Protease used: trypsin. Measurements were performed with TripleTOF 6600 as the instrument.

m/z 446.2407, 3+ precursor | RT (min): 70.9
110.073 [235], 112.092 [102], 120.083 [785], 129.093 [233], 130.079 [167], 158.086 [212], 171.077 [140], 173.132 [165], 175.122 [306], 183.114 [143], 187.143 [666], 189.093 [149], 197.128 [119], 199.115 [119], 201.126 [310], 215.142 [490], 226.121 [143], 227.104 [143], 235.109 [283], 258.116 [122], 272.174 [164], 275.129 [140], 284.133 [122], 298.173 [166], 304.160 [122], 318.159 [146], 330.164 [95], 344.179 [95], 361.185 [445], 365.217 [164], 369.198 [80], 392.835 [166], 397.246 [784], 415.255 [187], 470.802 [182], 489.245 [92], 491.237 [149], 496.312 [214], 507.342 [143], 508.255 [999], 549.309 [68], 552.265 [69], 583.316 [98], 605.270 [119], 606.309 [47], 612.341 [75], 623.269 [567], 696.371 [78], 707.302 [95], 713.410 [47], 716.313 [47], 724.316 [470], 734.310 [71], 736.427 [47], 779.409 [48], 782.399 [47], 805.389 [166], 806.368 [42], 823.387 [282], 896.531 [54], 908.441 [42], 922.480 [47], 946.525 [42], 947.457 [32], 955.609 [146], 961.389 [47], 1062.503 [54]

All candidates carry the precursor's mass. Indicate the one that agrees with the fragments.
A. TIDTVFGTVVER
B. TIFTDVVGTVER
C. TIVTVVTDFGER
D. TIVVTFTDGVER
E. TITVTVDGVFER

TIVTVVTDFGER, choice C.

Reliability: 99%
Peak labels: y1 at 175.122 | y2 at 304.160 | y3 at 361.185 | y4 at 508.255 | y5 at 623.269 | y6 at 724.316 | y7 at 823.387 | y8 at 922.480 | b2 at 215.142 | b4 at 415.255 | y5-H2O at 605.270 | y6-NH3 at 707.302 | y7-H2O at 805.389 | y7-NH3 at 806.368 | b2-H2O at 197.128 | b4-H2O at 397.246 | b5-H2O at 496.312 | a2 at 187.143 | internal VT-H2O at 183.114 | internal VT at 201.126 | imm(F) at 120.083